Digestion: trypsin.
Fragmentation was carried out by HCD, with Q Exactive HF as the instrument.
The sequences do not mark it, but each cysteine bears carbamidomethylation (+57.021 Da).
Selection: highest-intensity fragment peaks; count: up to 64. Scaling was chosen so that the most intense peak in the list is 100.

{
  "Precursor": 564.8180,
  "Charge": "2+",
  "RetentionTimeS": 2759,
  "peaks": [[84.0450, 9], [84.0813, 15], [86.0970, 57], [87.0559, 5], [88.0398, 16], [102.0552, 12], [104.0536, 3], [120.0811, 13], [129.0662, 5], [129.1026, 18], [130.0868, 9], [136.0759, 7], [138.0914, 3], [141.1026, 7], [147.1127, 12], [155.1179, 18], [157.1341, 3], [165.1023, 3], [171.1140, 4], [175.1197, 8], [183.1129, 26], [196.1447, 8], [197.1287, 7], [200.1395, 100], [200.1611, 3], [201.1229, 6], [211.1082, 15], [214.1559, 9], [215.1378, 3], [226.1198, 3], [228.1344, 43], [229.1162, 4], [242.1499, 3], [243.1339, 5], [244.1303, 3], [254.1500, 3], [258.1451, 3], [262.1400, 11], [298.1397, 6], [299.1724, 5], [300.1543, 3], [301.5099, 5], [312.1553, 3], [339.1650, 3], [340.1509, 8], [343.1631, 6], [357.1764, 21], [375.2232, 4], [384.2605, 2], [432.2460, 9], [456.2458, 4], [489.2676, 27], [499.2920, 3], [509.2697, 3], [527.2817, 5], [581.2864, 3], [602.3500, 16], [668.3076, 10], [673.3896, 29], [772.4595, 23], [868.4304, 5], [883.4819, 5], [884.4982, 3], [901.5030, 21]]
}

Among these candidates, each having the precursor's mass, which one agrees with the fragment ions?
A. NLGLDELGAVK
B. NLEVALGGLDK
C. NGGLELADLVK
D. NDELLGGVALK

B.

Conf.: 0.99
Interpreted peaks:
84.0450  E-H2O immonium
84.0813  K-NH3 immonium
86.0970  L/I immonium
87.0559  a1+
88.0398  D immonium
102.0552  E immonium
129.1026  y1-H2O+
130.0868  y1-NH3+
147.1127  y1+
171.1140  int(VA)
200.1395  a2+
201.1229  int(EV-CO)
211.1082  b2-NH3+
215.1378  int(LE-CO)
228.1344  b2+
229.1162  int(EV)
242.1499  int(ALG)
243.1339  int(LE)
244.1303  y2-H2O+
262.1400  y2+
299.1724  int(ALGG)
300.1543  int(EVA)
339.1650  b3-H2O+
340.1509  b3-NH3+
343.1631  int(GGLD)
357.1764  b3+
375.2232  y3+
432.2460  y4+
456.2458  b4+
489.2676  y5+
509.2697  b5-H2O+
527.2817  b5+
602.3500  y6+
673.3896  y7+
772.4595  y8+
883.4819  y9-H2O+
901.5030  y9+